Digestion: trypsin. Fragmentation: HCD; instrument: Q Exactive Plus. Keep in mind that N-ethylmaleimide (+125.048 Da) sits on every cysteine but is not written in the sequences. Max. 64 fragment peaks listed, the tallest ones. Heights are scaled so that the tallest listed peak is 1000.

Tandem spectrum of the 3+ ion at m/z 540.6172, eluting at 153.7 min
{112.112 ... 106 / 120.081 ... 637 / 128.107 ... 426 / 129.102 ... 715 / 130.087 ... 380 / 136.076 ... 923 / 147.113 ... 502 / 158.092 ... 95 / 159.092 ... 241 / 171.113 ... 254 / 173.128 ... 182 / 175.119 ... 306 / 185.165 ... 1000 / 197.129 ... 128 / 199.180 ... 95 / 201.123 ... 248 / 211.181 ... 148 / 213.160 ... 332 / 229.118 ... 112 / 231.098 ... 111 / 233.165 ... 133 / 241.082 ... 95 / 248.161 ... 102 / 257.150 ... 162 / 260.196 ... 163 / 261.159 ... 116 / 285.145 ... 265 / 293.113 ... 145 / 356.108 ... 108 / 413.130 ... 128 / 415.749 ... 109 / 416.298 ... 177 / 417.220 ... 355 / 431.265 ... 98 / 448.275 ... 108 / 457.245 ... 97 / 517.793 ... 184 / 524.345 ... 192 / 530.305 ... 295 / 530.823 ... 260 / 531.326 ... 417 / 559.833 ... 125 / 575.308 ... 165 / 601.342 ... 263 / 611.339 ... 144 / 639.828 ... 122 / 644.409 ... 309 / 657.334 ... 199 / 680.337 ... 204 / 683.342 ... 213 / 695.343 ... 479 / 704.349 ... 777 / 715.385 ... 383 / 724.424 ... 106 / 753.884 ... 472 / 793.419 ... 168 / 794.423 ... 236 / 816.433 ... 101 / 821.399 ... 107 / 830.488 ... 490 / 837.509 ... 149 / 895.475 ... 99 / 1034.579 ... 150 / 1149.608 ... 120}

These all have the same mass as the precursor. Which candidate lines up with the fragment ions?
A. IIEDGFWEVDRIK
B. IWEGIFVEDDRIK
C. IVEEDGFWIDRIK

C, IVEEDGFWIDRIK.

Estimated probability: 99%
Peak annotations:
a(2): 185.165
y(11)²⁺: 704.349
y(1)-H2O: 129.102
imm F: 120.081
y(1): 147.113
y(6): 830.488
y(11)-H2O²⁺: 695.343
y(12)²⁺: 753.884
y(4): 531.326
y(1)-NH3: 130.087
b(2): 213.160
y(5): 644.409
internal-VE-CO: 201.123
imm W: 159.092
y(8)²⁺: 517.793
y(3): 416.298
y(9)²⁺: 575.308
y(2): 260.196
y(8): 1034.579
y(10)²⁺: 639.828
y(9): 1149.608
internal-VE: 229.118
y(6)²⁺: 415.749